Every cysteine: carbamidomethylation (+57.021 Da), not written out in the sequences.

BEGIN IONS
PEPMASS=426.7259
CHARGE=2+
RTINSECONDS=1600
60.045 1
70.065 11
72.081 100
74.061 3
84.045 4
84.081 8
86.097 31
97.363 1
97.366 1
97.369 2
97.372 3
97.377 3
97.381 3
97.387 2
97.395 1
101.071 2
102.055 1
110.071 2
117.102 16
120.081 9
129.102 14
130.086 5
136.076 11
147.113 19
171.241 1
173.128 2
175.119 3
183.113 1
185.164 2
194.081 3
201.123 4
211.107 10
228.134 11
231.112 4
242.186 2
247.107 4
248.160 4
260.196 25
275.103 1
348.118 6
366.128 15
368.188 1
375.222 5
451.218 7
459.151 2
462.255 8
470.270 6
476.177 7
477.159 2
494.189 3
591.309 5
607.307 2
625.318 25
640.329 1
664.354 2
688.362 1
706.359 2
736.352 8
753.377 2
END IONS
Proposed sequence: VQYSDIK
Match confidence: 99%
PTMs: none
Cleavages seen: 6 of 6
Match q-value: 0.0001
Explained peaks: immonium V at 72.081, immonium L/I at 86.097, y2 at 260.196, y5 at 625.318, y1 at 147.113, internal YSD at 366.128, y1-H2O at 129.102, b2 at 228.134, immonium Y at 136.076, b2-NH3 at 211.107, immonium K-NH3 at 84.081, y4 at 462.255, y6-NH3 at 736.352, internal YSD-H2O at 348.118, y3 at 375.222, y1-NH3 at 130.086, immonium Q-NH3 at 84.045, internal QYSD at 494.189, y6 at 753.377, immonium Q at 101.071, y5-H2O at 607.307, y2-H2O at 242.186, immonium S at 60.045, y6-H2O^2+ at 368.188

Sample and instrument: The sample derives from Schistosoma mansoni. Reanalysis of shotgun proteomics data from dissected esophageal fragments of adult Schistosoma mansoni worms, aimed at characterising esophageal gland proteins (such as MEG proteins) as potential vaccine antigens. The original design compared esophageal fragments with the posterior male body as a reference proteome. Sample details: material: esophageal fragment of adult worm; time: adult, 45 days after mouse infection. Enzymatic digestion was performed using trypsin. The data come from Q Exactive HF.